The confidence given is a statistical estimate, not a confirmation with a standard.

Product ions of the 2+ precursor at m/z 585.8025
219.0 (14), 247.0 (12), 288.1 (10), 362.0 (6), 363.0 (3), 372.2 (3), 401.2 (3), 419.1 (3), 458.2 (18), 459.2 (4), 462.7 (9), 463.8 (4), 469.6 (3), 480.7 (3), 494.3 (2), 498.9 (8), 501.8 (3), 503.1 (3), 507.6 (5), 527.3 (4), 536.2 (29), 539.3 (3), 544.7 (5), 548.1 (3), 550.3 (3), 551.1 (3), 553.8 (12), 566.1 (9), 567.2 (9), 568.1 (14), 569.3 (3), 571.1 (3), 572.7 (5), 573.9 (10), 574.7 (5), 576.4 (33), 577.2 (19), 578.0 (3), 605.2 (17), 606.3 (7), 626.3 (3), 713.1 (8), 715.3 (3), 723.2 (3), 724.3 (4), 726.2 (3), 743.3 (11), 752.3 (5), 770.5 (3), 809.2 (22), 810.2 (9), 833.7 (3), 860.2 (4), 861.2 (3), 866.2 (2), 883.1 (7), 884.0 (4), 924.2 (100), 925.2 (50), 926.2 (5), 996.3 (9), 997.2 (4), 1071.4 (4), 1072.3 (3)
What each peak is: 924.2 y8; 925.2 y8 M+1; 576.4 precursor-H2O++; 536.2 y9++; 809.2 y7; 458.2 y4; 605.2 y5; 219.0 a2; 247.0 b2; 288.1 y2; 996.3 b9; 462.7 y8++; 566.1 b5; 810.2 y7 M+1; 713.1 b6; 606.3 y5 M+1; 883.1 b8; 362.0 b3; 997.2 b9 M+1; 1071.4 y9; 884.0 b8 M+1; 459.2 y4 M+1; 1072.3 y9 M+1; 419.1 b4; 548.1 b5-H2O; 401.2 y3
Best match: VFDGM(ox)FGLLR
How sure: 99%
Modifications: oxidation on M5
Chemical formula: C54H83N13O14S
Bonds covered: 9 of 9
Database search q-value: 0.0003
Measured neutral mass: 1169.590 Da

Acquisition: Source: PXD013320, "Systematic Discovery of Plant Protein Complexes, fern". Sample organism: Ceratopteris richardii. Digestion: trypsin. Run on Orbitrap Fusion. Fragment tolerance: 0.5 m/z.